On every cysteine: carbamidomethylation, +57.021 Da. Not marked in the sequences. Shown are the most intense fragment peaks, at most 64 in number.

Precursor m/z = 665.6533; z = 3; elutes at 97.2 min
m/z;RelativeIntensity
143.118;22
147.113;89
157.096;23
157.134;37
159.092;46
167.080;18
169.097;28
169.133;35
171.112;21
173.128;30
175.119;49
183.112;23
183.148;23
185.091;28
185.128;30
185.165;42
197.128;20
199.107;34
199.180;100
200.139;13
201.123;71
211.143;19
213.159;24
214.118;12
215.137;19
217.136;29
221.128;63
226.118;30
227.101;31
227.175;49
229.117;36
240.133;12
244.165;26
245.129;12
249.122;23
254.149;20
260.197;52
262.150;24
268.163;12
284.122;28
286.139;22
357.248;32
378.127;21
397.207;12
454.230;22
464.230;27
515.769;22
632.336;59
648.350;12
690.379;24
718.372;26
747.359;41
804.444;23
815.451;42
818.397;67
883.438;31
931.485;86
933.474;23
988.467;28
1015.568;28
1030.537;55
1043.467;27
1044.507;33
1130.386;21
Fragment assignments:
y1	147.11
y9	1030.54
imm. W	159.09
y3	464.23
y8	933.47
y7	804.44
y9^2	515.77
y5	648.35
b2	214.12
Candidate sequences:
1. VNCYGANSVPEGVAIMWK, probable
Modifications: only the fixed ones
Formula: C88H135N23O26S2
Backbone bonds with an ion: 7 of 17
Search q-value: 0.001
Precursor neutral mass: 1993.938 Da
Order not fixed by the main ion series: V1-N2, C3-V9, G12-V13, A14-I15, M16-W17

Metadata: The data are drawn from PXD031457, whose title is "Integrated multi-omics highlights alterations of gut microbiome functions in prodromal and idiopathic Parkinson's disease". Sample details: organism: human gut metagenome; material: feces. Proteolysis: trypsin. Spectra were acquired on Q Exactive HF.